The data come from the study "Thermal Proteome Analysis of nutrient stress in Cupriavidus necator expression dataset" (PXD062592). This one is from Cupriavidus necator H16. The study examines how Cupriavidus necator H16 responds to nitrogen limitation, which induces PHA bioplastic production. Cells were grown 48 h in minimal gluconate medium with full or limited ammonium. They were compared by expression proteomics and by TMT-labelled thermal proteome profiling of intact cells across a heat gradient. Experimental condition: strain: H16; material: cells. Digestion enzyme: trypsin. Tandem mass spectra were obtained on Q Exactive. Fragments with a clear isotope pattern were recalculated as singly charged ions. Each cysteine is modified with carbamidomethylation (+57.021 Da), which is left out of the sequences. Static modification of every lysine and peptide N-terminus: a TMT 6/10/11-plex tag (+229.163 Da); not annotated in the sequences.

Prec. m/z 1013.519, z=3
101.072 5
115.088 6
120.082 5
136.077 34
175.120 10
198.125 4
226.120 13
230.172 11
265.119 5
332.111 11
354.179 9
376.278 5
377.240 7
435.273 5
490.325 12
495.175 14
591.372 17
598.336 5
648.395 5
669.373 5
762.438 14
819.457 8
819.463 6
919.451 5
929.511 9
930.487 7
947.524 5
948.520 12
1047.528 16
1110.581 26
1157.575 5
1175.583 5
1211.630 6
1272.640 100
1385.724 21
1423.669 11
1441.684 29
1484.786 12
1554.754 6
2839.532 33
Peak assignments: 101.07 (imm. Q) | 120.08 (imm. F) | 136.08 (imm. Y) | 175.12 (y1) | 198.13 (int(PQ-28)) | 226.12 (int(PQ)) | 230.17 (intact tag) | 265.12 (int(YT)) | 332.11 (int(TDD)) | 354.18 (int(PQQ)) | 377.24 (b1) | 435.27 (y3) | 490.33 (b2) | 495.18 (int(YTDD)) | 591.37 (b3) | 598.34 (y4) | 648.40 (b4) | 669.37 (y5) | 762.44 (b5) | 819.46 (b6) | 929.51 (b7-18) | 930.49 (b7-17) | 947.52 (b7) | 1047.53 (y8) | 1110.58 (b8) | 1157.58 (y9-18) | 1175.58 (y9) | 1211.63 (b9) | 1272.64 (y10) | 1385.72 (y11) | 1423.67 (b11-18) | 1441.68 (b11) | 1484.79 (y12) | 1554.75 (b12)
Matches: {"FLTGNGQYTDDIVLPQQSYAYFLR": "99%"}
Modifications: only the fixed ones
Molecular formula: C138[13C]4H209N32[15N]O41
Monoisotopic mass: 3037.5388 Da
Cleavages seen: 19 of 23